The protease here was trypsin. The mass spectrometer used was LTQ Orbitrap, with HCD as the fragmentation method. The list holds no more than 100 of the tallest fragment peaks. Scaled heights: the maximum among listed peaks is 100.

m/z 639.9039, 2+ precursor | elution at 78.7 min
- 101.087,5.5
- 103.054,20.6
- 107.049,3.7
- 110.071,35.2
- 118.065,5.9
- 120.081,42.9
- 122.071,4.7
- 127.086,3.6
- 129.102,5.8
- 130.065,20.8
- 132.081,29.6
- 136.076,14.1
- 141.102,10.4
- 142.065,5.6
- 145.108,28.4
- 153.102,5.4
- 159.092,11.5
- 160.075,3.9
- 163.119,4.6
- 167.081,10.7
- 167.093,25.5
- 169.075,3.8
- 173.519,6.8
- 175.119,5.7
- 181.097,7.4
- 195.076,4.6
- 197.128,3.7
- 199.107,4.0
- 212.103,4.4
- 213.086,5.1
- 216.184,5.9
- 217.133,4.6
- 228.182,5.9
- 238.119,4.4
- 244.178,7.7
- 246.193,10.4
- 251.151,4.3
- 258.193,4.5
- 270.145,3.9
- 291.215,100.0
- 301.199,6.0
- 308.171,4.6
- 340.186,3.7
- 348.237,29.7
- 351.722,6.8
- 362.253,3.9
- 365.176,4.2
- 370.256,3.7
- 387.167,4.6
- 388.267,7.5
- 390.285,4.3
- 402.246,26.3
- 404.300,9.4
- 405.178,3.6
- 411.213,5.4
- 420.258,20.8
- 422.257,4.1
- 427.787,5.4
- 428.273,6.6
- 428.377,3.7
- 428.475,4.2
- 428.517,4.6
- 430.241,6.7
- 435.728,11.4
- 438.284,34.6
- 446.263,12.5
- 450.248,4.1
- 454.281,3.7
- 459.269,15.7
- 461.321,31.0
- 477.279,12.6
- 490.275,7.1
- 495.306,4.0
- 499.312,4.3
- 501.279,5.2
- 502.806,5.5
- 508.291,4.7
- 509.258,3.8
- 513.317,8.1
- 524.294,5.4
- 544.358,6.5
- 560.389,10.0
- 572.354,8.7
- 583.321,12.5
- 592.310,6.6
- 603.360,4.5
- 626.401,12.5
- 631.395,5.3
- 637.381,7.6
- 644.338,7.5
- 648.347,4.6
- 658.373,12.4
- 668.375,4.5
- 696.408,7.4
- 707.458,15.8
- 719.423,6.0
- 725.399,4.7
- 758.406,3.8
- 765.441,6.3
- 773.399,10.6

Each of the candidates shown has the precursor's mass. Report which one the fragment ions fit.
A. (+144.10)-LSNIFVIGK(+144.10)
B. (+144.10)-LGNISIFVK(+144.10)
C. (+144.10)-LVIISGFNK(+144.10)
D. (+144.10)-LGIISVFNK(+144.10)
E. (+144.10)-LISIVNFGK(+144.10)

Best fit: A
Ion types: b and y; matched: 9 for A, 3 for B, 2 for C, 2 for D and 4 for E.

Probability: 99%
Peak assignments: 120.081 -> F immonium, 145.108 -> whole tag, 258.193 -> b1, 291.215 -> y1, 348.237 -> y2, 459.269 -> b3, 461.321 -> y3, 544.358 -> a4, 560.389 -> y4, 572.354 -> b4, 631.395 -> p-NH3 2+, 707.458 -> y5, 719.423 -> b5